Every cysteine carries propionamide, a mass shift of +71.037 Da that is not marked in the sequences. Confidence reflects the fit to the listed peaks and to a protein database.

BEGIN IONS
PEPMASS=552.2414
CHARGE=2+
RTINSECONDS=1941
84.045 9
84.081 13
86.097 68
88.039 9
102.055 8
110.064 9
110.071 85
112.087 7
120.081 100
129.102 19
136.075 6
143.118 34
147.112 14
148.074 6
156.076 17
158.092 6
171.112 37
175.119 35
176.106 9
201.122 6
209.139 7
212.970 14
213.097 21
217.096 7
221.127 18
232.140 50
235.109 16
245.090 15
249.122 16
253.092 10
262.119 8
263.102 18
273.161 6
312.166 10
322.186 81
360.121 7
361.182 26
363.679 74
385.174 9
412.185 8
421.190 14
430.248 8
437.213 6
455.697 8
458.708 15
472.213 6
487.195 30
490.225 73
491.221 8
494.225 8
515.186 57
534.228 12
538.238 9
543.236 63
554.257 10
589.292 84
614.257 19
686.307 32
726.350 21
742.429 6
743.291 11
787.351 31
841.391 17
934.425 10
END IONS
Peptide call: [Formyl]-FSDHVEEGR
Chance of being right: 90%
Chemical formula: C46H66N14O18 | Theoretical neutral mass: 1102.4680 Da | Source protein: Flavin-containing monooxygenase 3 (FMO3, Q8HYJ9) | Location: 43-51 | Protein's organism: Bos taurus | Precursor neutral mass: 1102.468 Da | Order not fixed by the main ion series: F1-S2
Assigned peaks: 84.045 Imm-E-18; 88.039 Imm-D; 102.055 Imm-E; 110.071 Imm-H; 112.087 Imm-R-17; 120.081 Imm-F; 148.074 a1; 158.092 y1-17; 175.119 y1; 232.140 y2; 235.109 a2; 245.090 b2-18; 253.092 int DH; 263.102 b2; 360.121 b3-18; 361.182 y3; 363.679 y6^2; 412.185 y7-18^2; 421.190 y7^2; 455.697 y8-18^2; 472.213 y4-18; 487.195 a4; 490.225 y4; 515.186 b4; 543.236 precursor-18^2; 589.292 y5; 614.257 b5; 726.350 y6; 743.291 b6

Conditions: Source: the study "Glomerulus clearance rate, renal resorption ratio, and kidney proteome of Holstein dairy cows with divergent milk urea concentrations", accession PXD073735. Organism of origin: Bos taurus. Proteins were subjected to digestion with trypsin. Instrument = Q Exactive HF.